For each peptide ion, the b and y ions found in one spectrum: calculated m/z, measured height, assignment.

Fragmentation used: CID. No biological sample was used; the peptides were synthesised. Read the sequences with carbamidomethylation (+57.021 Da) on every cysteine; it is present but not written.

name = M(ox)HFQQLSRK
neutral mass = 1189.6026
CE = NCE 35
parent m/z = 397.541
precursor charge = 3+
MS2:
147.113  5 = y1
252.169  5 = y4 2+
280.618  22 = b4 2+
285.102  22 = b2
303.214  5 = y2
316.198  5 = y5 2+
344.647  19 = b5 2+
380.227  32 = y6 2+
390.246  76 = y3
432.170  16 = b3
444.705  3 = b7 2+
453.761  100 = y7 2+
503.330  49 = y4
522.291  59 = y8 2+
560.229  22 = b4
631.389  11 = y5
688.287  22 = b5
END

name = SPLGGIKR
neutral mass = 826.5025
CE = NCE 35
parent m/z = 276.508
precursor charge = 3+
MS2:
175.119  2 = y1
185.092  7 = b2
265.674  10 = y5 2+
303.214  1 = y2
322.216  59 = y6 2+
370.742  100 = y7 2+
END

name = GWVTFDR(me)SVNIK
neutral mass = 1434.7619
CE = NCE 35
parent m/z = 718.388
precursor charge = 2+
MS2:
244.108  50 = b2
260.197  13 = y2
343.176  17 = b3
365.732  7 = y6 2+
374.240  29 = y3
423.246  4 = y7 2+
438.722  5 = b7 2+
444.224  16 = b4
473.308  16 = y4
482.238  6 = b8 2+
496.780  12 = y8 2+
531.772  4 = b9 2+
547.304  57 = y9 2+
560.340  19 = y5
588.793  29 = b10 2+
591.293  8 = b5
596.838  78 = y10 2+
645.336  33 = b11 2+
689.878  65 = y11 2+
706.320  33 = b6
730.457  100 = y6
845.484  33 = y7
876.436  19 = b7
963.468  14 = b8
992.552  43 = y8
1062.537  66 = b9
1093.600  67 = y9
1176.580  91 = b10
1192.668  17 = y10
1289.664  90 = b11
END

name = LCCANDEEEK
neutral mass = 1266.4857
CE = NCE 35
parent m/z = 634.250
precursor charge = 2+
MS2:
274.122  19 = b2
276.155  3 = y2
405.198  3 = y3
434.153  7 = b3
497.693  3 = y8 2+
505.190  6 = b4
534.241  6 = y4
577.708  43 = y9 2+
619.233  4 = b5
649.268  7 = y5
734.260  4 = b6
763.310  15 = y6
834.348  25 = y7
863.302  2 = b7
992.345  4 = b8
994.378  100 = y8
1121.387  3 = b9
1154.409  2 = y9
END

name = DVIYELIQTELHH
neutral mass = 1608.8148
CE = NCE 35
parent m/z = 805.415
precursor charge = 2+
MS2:
293.136  11 = y2
328.187  20 = b3
382.688  1 = y6 2+
406.220  25 = y3
439.230  3 = y7 2+
491.250  9 = b4
495.772  5 = y8 2+
535.262  27 = y4
560.293  8 = y9 2+
620.293  35 = b5
636.310  63 = y5
641.825  56 = y10 2+
698.367  66 = y11 2+
727.880  4 = b12 2+
733.377  71 = b6
747.901  61 = y12 2+
764.369  63 = y6
846.461  41 = b7
877.453  100 = y7
974.519  10 = b8
990.537  65 = y8
1075.567  15 = b9
1119.579  40 = y9
1204.610  3 = b10
1282.643  46 = y10
1317.694  5 = b11
1395.727  4 = y11
1454.753  15 = b12
END

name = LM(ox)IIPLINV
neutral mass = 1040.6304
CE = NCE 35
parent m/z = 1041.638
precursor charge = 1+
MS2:
345.213  2 = y3
374.211  8 = b3
487.295  10 = b4
555.350  100 = y5
584.348  10 = b5
668.434  8 = y6
697.432  35 = b6
781.518  3 = y7
810.516  76 = b7
924.559  19 = b8
END

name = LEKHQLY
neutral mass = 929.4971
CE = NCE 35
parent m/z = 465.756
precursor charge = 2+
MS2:
182.081  26 = y1
243.134  32 = b2
295.165  17 = y2
318.677  6 = b5 2+
344.692  26 = y5 2+
371.229  2 = b3
375.219  100 = b6 2+
409.214  13 = y6 2+
423.224  6 = y3
508.288  10 = b4
560.283  17 = y4
636.346  30 = b5
688.378  63 = y5
749.430  31 = b6
817.420  11 = y6
END

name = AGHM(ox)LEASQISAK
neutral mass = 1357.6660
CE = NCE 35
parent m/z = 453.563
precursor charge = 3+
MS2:
129.066  3 = b2
147.113  9 = y1
218.150  9 = y2
263.626  6 = b5 2+
266.125  3 = b3
273.666  9 = y5 2+
305.182  82 = y3
317.182  33 = y6 2+
328.147  73 = b6 2+
352.701  48 = y7 2+
363.666  61 = b7 2+
407.182  42 = b8 2+
413.160  12 = b4
417.222  24 = y8 2+
418.266  94 = y4
471.211  30 = b9 2+
473.764  6 = y9 2+
526.244  24 = b5
527.753  24 = b10 2+
546.325  73 = y5
547.282  21 = y10 2+
571.269  27 = b11 2+
606.788  15 = b12 2+
615.811  21 = y11 2+
633.357  79 = y6
644.322  6 = y12 2+
655.287  39 = b6
704.394  100 = y7
726.324  21 = b7
813.356  6 = b8
833.436  3 = y8
941.415  6 = b9
END

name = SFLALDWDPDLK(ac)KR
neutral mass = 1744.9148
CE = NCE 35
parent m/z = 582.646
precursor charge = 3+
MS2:
235.108  20 = b2
303.214  3 = y2
348.192  16 = b3
399.745  12 = y6 2+
419.229  15 = b4
457.259  2 = y7 2+
532.313  11 = b5
550.298  16 = y8 2+
607.812  41 = y9 2+
647.340  5 = b6
664.354  64 = y10 2+
699.872  58 = y11 2+
701.430  1 = y5
756.414  100 = y12 2+
798.483  2 = y6
833.419  1 = b7
948.446  3 = b8
END